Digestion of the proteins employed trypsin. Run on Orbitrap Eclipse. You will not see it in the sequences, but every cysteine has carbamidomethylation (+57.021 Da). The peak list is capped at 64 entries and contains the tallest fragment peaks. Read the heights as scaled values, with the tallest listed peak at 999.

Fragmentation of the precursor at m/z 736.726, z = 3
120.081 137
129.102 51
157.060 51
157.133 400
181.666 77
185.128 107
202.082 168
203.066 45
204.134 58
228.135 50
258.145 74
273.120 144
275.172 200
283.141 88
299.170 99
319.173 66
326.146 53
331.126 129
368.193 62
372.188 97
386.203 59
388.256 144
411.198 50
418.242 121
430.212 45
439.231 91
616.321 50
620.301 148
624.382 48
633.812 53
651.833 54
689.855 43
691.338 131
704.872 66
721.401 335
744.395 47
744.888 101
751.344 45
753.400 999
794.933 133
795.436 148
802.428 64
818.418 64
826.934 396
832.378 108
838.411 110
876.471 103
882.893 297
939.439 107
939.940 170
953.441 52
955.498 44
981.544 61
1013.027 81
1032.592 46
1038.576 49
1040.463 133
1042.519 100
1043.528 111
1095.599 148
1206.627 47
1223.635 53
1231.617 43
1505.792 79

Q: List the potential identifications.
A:
* AINSAVFPGQQGGPLM[Oxidation]HVIAGK (confidence 0.99)

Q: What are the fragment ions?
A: 120.08 Imm-F, 129.10 y(1)-H2O, 157.13 a(2), 185.13 b(2), 202.08 int NS, 204.13 y(2), 228.14 int IN, 258.15 y(3)-NH3, 273.12 int NSA, 275.17 y(3), 283.14 int PGQ, 299.17 b(3), 368.19 b(4)-H2O, 372.19 int NSAV, 386.20 b(4), 388.26 y(4), 411.20 int PGQQ, 439.23 b(5)-H2O, 624.38 y(6), 704.87 y(14)++, 721.40 y(15)-CH4SO++, 744.89 y(15)-NH3++, 753.40 y(15)++, 794.93 y(16)-CH4SO++, 795.44 y(16)-CH4SO++ iso1, 818.42 y(16)-NH3++, 826.93 y(16)++, 876.47 y(17)++, 955.50 y(19)++, 1038.58 y(10), 1095.60 y(11), 1206.63 y(12)-NH3, 1505.79 y(15)

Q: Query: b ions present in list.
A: b2, b3 and b4.

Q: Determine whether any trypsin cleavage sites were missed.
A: None.

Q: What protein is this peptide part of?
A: Serine hydroxymethyltransferase 1 (glyA1, P9WGI9), residues 258 to 279.